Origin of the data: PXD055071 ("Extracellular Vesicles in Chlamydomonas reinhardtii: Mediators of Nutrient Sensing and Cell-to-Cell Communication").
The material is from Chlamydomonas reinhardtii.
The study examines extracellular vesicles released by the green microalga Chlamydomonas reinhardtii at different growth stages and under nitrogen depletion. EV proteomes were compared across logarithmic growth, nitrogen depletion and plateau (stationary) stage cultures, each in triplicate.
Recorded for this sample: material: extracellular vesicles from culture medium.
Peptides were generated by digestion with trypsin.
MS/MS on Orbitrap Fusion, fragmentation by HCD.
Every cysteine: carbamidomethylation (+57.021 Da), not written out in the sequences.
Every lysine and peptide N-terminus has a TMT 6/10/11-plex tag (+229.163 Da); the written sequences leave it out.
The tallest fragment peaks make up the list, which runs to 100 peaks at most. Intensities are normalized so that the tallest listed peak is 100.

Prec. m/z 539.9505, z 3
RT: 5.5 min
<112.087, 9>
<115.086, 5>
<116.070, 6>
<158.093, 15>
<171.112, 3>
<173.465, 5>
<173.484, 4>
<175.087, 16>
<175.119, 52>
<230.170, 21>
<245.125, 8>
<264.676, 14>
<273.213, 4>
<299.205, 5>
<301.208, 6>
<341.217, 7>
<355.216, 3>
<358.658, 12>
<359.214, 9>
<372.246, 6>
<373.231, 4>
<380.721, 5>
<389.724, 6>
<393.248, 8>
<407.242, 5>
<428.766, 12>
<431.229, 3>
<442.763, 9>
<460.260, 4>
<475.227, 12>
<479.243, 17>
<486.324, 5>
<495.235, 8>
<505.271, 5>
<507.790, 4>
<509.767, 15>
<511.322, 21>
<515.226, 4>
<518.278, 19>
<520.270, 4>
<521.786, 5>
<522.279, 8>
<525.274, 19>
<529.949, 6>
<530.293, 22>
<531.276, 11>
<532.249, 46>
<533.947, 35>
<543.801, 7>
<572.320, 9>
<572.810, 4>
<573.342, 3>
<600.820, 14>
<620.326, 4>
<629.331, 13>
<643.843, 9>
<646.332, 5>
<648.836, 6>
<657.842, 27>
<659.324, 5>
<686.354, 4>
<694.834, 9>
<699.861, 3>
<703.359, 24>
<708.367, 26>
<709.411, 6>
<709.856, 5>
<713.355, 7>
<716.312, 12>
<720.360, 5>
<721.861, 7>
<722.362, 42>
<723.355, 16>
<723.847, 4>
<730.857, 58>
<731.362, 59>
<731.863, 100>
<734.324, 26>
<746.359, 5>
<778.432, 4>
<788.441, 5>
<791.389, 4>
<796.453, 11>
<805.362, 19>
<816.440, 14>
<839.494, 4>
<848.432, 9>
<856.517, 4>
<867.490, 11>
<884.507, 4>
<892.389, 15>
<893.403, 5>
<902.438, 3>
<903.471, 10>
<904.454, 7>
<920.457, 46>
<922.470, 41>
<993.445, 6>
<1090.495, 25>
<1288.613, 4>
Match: AARPTSAW(ox)GGGGER (90%)
Modifications: oxidation on W8
Molecular formula: C65[13C]4H109N22[15N]O22
Precursor error: +4.6 ppm
Share of listed intensity explained: 41%
Bonds covered: 13 of 13
Observed mass: 1616.830 Da
Order not shown by the fragments: none
Explained peaks: 175.12 y1, 475.23 y5, 532.25 y6, 734.32 y7, 805.36 y8, 892.39 y9, 993.45 y10, 1090.50 y11, 659.32 y13^2, 301.21 b1, 372.25 b2, 264.68 b3^2, 407.24 b6^2, 884.51 b7, 442.76 b7^2, 543.80 b8^2, 600.82 b10^2, 629.33 b11^2, 657.84 b12^2, 722.36 b13^2, 158.09 y1-NH3, 515.23 y6-NH3, 716.31 y7-H2O, 358.66 y7-H2O^2, 511.32 b3-NH3, 355.22 b5-NH3^2, 796.45 b6-NH3, 867.49 b7-NH3, 620.33 b11-H2O^2, 648.84 b12-H2O^2, 713.36 b13-H2O^2, 273.21 a1, 856.52 a7, 533.95 precursor-H2O^3, 112.09 imm. R-NH3, 230.17 tag ion